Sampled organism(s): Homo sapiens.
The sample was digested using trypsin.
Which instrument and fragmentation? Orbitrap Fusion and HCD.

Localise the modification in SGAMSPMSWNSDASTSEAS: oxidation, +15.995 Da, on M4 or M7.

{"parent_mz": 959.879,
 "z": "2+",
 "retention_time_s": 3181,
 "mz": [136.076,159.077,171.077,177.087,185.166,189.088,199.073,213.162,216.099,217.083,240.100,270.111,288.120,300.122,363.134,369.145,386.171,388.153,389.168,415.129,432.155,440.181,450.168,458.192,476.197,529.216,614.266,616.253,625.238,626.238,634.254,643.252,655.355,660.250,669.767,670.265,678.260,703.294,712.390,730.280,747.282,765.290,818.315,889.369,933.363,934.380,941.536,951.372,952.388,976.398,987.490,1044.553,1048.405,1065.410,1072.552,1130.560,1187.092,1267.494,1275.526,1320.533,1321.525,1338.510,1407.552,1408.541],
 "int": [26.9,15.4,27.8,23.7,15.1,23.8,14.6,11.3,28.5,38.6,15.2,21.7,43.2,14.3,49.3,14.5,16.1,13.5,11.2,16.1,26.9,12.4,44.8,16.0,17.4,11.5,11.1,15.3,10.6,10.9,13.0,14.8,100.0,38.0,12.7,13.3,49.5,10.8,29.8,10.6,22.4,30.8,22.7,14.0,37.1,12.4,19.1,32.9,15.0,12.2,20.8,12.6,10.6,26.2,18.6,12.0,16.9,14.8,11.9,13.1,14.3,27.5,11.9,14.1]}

Modified at M4: SGAM[Oxidation]SPMSWNSDASTSEAS. On the basis of b4 at 363.134 and b5 at 450.168, the site that fits is M4, not M7.

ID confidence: 99%
Peak identities:
m/z 159.08: y2-18
m/z 171.08: int(ST-18)
m/z 177.09: y2
m/z 189.09: int(ST)
m/z 199.07: int(SE-18)
m/z 216.10: b3
m/z 217.08: int(SE)
m/z 288.12: y3-18
m/z 363.13: b4
m/z 386.17: b5-64
m/z 389.17: int(TSEA)
m/z 432.16: b5-18
m/z 450.17: b5
m/z 476.20: y5-18
m/z 529.22: b6-18
m/z 614.27: b7-64
m/z 616.25: int(PMSWN)
m/z 660.25: b7-18
m/z 678.26: b7
m/z 747.28: b8-18
m/z 765.29: b8
m/z 933.36: b9-18
m/z 951.37: b9
m/z 1065.41: b10
m/z 1338.51: b13